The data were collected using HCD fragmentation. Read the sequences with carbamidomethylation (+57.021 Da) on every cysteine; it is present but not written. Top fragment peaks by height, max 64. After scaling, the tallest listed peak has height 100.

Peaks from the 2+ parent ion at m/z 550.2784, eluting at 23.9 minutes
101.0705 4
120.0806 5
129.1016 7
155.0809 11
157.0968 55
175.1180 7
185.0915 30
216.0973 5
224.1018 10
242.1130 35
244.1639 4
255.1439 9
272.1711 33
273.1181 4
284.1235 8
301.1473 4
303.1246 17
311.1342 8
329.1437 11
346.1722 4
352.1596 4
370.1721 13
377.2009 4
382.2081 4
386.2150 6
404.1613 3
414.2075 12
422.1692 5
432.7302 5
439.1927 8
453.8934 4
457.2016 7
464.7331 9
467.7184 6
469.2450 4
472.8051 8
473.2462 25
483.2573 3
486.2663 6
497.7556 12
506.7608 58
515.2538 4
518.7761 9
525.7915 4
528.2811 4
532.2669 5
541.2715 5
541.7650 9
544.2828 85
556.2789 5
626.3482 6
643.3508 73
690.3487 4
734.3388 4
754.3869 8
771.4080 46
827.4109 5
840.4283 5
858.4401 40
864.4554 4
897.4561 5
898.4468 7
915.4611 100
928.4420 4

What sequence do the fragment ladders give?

In neutral form, the 2+ precursor at m/z 550.2784 has a mass of 1098.542 Da.

y ions, from the C-terminus, starting at water plus a proton (19.018):
y1 175.1180: +156.1002 = R
y2 272.1711: +97.0531 = P
y3 386.2150: +114.0439 = N
y4 473.2462: +87.0312 = S
y5 544.2828: +71.0366 = A
y6 643.3508: +99.0680 = V
y7 771.4080: +128.0572 = Q
y8 858.4401: +87.0321 = S
y9 915.4611: +57.0210 = G
What is left from the last y ion to MH+: 184.09 = maybe P + S; order not shown

The b-ion series, read from the N-terminus, with a start of 1.007 (one proton):
b2 185.0915: +184.0842 = maybe P + S; order not shown
b3 242.1130: +57.0215 = G
b4 329.1437: +87.0307 = S
b5 457.2016: +128.0579 = Q

These steps get as far as [gap 184.0842]GSQVASNPR, leaving the gaps open.

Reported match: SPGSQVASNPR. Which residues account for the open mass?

- SP: calculated 184.085, observed 184.0842
Peptide mass: 1098.542 Da (calculated).

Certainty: very high, 99%
Marked peaks: 101.0705 Q immonium, 155.0809 internal PG, 157.0968 a2, 175.1180 y1, 185.0915 b2, 216.0973 internal SQ, 224.1018 b3-H2O, 242.1130 b3, 255.1439 y2-NH3, 272.1711 y2, 273.1181 internal GSQ, 301.1473 a4, 311.1342 b4-H2O, 329.1437 b4, 370.1721 internal PGSQ, 377.2009 y7-H2O++, 386.2150 y3, 439.1927 b5-H2O, 457.2016 b5, 473.2462 y4, 497.7556 y10-H2O++, 506.7608 y10++, 541.2715 precursor-H2O++, 541.7650 precursor-NH3++, 544.2828 y5, 643.3508 y6, 754.3869 y7-NH3, 771.4080 y7, 840.4283 y8-H2O, 858.4401 y8, 897.4561 y9-H2O, 915.4611 y9